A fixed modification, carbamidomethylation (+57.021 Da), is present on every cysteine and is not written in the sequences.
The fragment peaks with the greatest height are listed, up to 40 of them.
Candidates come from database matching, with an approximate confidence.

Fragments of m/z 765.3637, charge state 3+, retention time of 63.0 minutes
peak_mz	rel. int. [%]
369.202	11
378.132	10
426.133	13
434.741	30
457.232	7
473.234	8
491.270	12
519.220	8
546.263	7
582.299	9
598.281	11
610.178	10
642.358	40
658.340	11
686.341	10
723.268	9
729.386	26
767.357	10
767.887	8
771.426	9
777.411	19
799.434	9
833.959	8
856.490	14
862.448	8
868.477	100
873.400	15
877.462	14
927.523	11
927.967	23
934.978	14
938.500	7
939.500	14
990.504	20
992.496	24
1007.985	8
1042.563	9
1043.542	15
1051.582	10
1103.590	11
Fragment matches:
| m/z | ion |
|---|---|
| 369.20 | y3 +HGR |
| 658.34 | y6 +AAF |
| 771.43 | y7 +I |
| 868.48 | y8 +P |
| 434.74 | y8²⁺ |
| 777.41 | y15²⁺ |
| 833.96 | y16²⁺ +I |
| 877.46 | y17²⁺ +S |
| 934.98 | y18²⁺ +D |
| 426.13 | b3 +DYM(+15.99) |
| 610.18 | b5-H2O |
| 723.27 | b6-H2O |
Rank 1: DYM(+15.99)DSIGDSVDLVPIAAFHGR - 0.90
Calculated monoisotopic mass: 2293.0685 Da; Mass error: +0.3 ppm; Bond coverage: 8 of 20; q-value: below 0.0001; Neutral mass: 2293.069 Da

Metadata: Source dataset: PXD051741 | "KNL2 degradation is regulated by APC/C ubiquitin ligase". Species of origin: Arabidopsis thaliana. The sample: extract: IgG bead affinity purification, in-gel tryptic digest. The proteins underwent trypsin digestion. Instrument | maXis.